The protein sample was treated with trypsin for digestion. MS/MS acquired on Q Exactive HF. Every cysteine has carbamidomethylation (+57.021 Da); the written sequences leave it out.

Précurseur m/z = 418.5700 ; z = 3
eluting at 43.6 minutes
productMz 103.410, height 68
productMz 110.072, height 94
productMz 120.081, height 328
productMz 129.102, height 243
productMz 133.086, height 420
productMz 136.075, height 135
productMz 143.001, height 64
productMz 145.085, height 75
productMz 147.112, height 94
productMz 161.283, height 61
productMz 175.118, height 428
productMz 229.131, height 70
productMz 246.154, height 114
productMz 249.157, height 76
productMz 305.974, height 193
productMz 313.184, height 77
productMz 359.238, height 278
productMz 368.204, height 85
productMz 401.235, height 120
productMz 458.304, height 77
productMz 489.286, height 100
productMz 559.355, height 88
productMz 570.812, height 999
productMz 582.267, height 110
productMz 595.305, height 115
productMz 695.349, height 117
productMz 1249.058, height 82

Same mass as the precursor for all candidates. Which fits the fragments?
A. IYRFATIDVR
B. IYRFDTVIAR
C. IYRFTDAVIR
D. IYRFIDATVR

B

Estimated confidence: very high, 99%
Labelled peaks: 120.081: Imm-F | 136.075: Imm-Y | 175.118: y1 | 229.131: y2-NH3 | 246.154: y2 | 249.157: a2 | 359.238: y3 | 458.304: y4 | 489.286: y8++ | 559.355: y5 | 570.812: y9++ | 582.267: internal-YRFD | 695.349: b5